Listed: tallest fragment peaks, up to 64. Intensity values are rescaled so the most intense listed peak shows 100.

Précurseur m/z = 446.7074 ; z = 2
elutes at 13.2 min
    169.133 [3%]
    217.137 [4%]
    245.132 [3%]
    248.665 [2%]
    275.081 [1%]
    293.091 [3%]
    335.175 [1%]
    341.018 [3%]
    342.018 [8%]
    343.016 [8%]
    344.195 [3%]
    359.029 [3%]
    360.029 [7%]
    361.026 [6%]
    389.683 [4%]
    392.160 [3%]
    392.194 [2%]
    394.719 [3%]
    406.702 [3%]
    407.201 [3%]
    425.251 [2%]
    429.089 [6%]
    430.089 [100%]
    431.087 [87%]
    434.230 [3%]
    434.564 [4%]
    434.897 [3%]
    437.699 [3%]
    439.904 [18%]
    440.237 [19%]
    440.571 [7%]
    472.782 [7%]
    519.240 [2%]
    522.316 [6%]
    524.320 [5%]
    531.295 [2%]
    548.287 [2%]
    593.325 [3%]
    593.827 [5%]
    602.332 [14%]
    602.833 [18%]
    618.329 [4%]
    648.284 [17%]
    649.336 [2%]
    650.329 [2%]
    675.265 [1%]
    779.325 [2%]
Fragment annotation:
* 217.137 = a2+
* 245.132 = b2+
* 437.699 = precursor-H2O++
* 519.240 = y5+
* 648.284 = y6+
* 675.265 = b6+
* 779.325 = y7+
Candidate peptides:
* LMEADDAK: 0.90
Modified residues: none
Formula: C36H61N9O15S
Calculated mass: 891.4008 Da
Intensity explained: 8%
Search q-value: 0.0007
Protein match: Uncharacterized epimerase/dehydratase SAV0553 (SAV0553, Q99W56)
Taxon: Staphylococcus aureus
Order not shown by the fragments: A4-D6, A7-K8

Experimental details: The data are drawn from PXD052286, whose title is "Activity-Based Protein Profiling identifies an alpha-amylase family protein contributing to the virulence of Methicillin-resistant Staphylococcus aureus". The sample derives from Staphylococcus aureus. Activity-based protein profiling was used to find active retaining glycosidases in methicillin-resistant Staphylococcus aureus as possible drug targets. Live USA300 JE2 cells were labelled with a cocktail of three biotinylated glycosidase probes or with DMSO vehicle, in three biological replicates, and the probe-bound proteins were enriched on streptavidin and identified by LC-MS/MS. Candidate enzymes were then tested by CRISPRi silencing for growth, biofilm formation and virulence. Proteolytic enzyme: trypsin. Mass spectrometer: LTQ Orbitrap. Fragmentation method: CID.